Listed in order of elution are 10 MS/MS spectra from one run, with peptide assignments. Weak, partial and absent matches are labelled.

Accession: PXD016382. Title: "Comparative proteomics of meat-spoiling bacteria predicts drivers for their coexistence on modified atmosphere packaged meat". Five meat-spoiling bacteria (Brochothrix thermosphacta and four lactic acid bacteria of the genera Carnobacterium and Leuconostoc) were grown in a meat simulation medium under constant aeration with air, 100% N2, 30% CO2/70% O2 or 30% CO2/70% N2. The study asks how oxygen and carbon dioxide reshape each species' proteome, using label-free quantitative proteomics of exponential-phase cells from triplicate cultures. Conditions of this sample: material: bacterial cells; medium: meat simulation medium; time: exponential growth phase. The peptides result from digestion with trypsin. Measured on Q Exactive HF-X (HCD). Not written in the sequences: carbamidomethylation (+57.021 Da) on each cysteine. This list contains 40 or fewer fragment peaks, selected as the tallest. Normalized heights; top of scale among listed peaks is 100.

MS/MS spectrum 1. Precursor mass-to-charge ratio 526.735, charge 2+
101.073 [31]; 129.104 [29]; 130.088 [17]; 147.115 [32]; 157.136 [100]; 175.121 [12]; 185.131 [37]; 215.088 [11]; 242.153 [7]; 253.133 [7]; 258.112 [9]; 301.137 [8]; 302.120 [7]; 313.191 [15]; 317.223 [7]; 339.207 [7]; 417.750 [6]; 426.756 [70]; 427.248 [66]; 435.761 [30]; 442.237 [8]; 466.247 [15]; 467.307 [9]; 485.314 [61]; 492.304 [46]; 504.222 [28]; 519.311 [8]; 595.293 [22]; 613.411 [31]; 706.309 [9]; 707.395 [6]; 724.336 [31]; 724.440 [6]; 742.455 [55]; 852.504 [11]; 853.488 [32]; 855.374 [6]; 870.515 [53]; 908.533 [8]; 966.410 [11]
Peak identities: 175.121: y1, 466.247: y3, 595.293: y4, 724.336: y5, 855.374: y6, 301.137: a3, 101.073: imm(Q)
Best candidate: NT(-h2o)MEEYQR
Est. probability: 40%

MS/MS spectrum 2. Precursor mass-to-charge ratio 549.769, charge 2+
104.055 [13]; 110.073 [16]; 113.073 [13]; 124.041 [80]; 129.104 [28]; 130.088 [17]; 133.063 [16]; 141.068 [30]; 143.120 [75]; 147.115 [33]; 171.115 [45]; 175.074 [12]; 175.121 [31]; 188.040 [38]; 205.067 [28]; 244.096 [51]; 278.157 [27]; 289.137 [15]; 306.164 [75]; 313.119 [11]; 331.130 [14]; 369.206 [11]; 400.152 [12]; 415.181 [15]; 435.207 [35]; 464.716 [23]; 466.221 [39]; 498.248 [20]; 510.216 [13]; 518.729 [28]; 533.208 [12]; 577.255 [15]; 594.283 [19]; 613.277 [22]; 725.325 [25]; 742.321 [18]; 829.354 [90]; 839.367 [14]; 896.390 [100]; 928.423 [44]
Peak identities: 175.121: y1, 369.206: y3, 498.248: y4, 613.277: y5, 742.321: y6, 829.354: y7, 415.181: y7 2+, 928.423: y8, 464.716: y8 2+, 171.115: b2, 143.120: a2, 110.073: imm(H)
Best candidate: GIVSEDEGHR
Est. probability: 99%
Modifications: none; Elemental formula: C44H71N15O18

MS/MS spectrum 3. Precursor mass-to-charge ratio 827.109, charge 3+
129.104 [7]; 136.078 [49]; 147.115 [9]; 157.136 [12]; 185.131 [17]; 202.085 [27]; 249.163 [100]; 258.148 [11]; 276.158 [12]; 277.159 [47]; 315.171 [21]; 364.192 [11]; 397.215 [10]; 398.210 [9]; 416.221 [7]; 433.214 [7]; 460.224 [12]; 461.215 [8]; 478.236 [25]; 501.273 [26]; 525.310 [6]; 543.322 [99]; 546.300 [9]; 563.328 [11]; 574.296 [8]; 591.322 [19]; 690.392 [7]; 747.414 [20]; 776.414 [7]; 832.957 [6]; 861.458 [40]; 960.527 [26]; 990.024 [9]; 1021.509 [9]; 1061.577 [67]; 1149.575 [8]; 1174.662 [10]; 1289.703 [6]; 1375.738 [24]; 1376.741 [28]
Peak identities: 147.115: y1, 501.273: y4, 776.414: y14 2+, 832.957: y15 2+, 990.024: y18 2+, 185.131: b2, 129.104: y1-H2O, 258.148: y2-NH3, 157.136: a2
Best candidate: IAESVANELGIDEVHSSLLPEQK at M+1
Est. probability: 90%
Modifications: none; Elemental formula: C107H176N28O39

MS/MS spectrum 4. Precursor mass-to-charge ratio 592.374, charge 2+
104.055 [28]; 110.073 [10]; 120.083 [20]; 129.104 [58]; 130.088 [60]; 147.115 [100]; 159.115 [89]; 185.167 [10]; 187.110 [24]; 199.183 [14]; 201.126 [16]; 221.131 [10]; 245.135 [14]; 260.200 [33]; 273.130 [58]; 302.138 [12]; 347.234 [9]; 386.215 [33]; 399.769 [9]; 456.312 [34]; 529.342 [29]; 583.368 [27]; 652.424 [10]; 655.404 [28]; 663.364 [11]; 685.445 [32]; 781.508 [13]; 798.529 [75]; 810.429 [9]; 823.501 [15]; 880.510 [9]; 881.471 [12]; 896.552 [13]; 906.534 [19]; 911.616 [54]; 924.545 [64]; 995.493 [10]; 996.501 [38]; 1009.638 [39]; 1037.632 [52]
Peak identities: 147.115: y1, 260.200: y2, 529.342: y5, 685.445: y6, 798.529: y7, 399.769: y7 2+, 911.616: y8, 456.312: y8 2+, 273.130: b2, 386.215: b3, 655.404: b5, 823.501: b7, 924.545: b8, 1037.632: b9, 129.104: y1-H2O, 130.088: y1-NH3, 781.508: y7-NH3, 906.534: b8-H2O, 245.135: a2, 896.552: a8, 1009.638: a9, 583.368: precursor-H2O 2+, 104.055: imm(M)
Best candidate: (fo)-MIIIRPATLK
Est. probability: 80%

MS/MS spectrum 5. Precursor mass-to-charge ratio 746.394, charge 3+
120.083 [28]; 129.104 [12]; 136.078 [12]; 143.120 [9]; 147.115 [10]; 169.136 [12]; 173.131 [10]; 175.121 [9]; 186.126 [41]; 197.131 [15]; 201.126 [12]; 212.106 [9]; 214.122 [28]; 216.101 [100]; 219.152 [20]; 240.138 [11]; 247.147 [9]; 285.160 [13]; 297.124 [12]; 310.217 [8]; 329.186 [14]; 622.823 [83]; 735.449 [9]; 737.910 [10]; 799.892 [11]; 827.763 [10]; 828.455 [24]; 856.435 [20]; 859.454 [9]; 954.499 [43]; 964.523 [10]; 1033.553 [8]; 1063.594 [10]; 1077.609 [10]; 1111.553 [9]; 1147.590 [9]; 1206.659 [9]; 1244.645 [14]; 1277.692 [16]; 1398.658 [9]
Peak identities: 175.121: y1, 859.454: y7, 1111.553: y9, 1398.658: y12, 799.892: y14 2+, 856.435: y15 2+, 954.499: y17 2+, 216.101: b2, 329.186: b3, 169.136: internal PV-CO, 173.131: internal LS-CO, 197.131: internal PV, 201.126: internal LS, 310.217: internal LPV
Best candidate: TNLPVLSITADHDGVLNWDR at M+1
Est. probability: 90%
Modifications: none; Elemental formula: C98H154N28O32; From protein: Alpha/beta hydrolase (CKN69_11045, A0A7Z8G432)

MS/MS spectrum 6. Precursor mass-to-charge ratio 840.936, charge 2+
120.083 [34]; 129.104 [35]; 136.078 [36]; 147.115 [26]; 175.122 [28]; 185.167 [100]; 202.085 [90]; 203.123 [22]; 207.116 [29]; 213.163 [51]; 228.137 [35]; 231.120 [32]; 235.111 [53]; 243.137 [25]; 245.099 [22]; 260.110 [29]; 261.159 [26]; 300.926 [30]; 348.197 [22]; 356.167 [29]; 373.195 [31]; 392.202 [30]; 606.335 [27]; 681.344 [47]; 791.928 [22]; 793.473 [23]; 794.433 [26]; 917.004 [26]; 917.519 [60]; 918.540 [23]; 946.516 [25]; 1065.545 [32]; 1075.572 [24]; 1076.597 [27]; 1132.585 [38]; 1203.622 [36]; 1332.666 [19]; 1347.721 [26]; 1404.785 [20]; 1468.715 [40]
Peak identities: 175.122: y1, 946.516: y8, 1132.585: y10, 1203.622: y11, 1332.666: y12, 235.111: b2, 348.197: b3, 207.116: a2, 136.078: imm(Y)
Best candidate: AYLEAGELEVELMGR at M+1
Est. probability: 90%
Modifications: none; Elemental formula: C73H118N18O25S

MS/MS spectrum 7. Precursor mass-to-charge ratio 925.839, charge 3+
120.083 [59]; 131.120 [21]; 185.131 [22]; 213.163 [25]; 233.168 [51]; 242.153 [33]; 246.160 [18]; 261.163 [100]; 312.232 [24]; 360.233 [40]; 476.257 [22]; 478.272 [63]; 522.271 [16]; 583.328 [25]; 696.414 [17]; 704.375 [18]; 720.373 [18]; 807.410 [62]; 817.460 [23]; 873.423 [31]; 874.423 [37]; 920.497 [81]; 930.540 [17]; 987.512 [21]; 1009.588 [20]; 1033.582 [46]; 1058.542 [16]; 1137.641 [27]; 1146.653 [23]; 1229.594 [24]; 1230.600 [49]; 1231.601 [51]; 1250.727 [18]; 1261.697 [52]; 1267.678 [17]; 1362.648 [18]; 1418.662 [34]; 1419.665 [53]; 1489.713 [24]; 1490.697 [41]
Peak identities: 583.328: y5, 696.414: y6, 1137.641: y10, 1250.727: y11, 242.153: b2
Best candidate: LQGGQADSPLLEDSLIEAQLLGEHLK at M+1
Est. probability: 60%

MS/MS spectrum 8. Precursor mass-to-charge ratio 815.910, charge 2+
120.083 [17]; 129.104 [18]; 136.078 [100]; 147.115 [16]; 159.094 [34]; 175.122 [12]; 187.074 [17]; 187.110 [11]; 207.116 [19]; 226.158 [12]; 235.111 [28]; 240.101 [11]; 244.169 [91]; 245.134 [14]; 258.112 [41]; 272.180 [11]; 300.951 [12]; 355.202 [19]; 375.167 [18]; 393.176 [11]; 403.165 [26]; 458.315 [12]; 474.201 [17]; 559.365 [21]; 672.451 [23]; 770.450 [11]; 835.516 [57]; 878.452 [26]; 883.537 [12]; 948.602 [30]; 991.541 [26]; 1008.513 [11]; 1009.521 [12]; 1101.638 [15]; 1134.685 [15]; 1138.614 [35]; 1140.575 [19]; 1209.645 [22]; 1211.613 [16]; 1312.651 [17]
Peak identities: 147.115: y1, 244.169: y2, 878.452: y7, 991.541: y8, 1138.614: y9, 1209.645: y10, 187.074: b2, 258.112: b3, 129.104: y1-H2O, 226.158: y2-H2O, 355.202: y3-H2O, 240.101: b3-H2O, 403.165: b4-H2O, 474.201: b5-H2O, 207.116: internal AY-CO, 235.111: internal AY, 245.134: internal ML, 120.083: imm(F), 136.078: imm(Y)
Best candidate: EGAYAFINFMLEPK at M+1
Est. probability: 90%
Modifications: none; Elemental formula: C77H112N16O21S

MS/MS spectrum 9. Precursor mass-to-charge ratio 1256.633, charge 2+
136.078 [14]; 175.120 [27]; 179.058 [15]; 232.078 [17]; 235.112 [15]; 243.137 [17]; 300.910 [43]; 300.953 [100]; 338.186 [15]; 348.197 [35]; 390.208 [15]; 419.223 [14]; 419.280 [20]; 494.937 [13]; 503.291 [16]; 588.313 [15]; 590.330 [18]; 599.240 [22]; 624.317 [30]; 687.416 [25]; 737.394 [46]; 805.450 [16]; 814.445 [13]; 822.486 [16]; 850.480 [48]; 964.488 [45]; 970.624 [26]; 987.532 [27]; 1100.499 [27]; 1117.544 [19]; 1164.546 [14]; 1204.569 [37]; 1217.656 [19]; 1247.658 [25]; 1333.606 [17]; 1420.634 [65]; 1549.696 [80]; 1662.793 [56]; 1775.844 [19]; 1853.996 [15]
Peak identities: 175.120: y1, 338.186: y2, 964.488: y8, 1117.544: y9, 1204.569: y10, 1333.606: y11, 1420.634: y12, 1549.696: y13, 1662.793: y14, 1775.844: y15, 235.112: b2, 348.197: b3, 590.330: b5, 737.394: b6, 850.480: b7, 1100.499: y9-NH3, 822.486: a7, 243.137: internal LE, 390.208: internal LEF, 503.291: internal ILEF, 136.078: imm(Y)
Best candidate: YAILEFLIESESH(ox)PTADEIYR
Est. probability: 75%

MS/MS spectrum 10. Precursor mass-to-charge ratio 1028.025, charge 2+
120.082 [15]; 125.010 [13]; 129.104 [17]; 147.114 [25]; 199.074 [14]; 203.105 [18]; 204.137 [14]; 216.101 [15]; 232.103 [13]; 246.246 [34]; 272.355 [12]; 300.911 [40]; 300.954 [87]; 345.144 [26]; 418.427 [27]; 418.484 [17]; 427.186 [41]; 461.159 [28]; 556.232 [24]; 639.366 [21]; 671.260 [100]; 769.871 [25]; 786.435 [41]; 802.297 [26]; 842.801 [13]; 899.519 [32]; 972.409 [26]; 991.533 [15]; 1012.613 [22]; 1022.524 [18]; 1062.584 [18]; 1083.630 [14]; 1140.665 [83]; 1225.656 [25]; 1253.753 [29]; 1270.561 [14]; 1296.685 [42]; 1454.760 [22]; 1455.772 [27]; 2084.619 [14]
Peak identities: 147.114: y1, 639.366: y6, 786.435: y7, 899.519: y8, 1012.613: y9, 1140.665: y11, 1253.753: y12, 427.186: b4, 556.232: b5, 671.260: b6, 802.297: b7, 972.409: b9, 129.104: y1-H2O, 461.159: internal SEED, 120.082: imm(F)
Best candidate: (pyro)-EVSEEDMLGALLFGHNAIK
Est. probability: 35%
Runners-up: (pyro)-EVSEEDMLGALIFGHNAIK (prob. 35%)
I/L variants: identical fragment masses.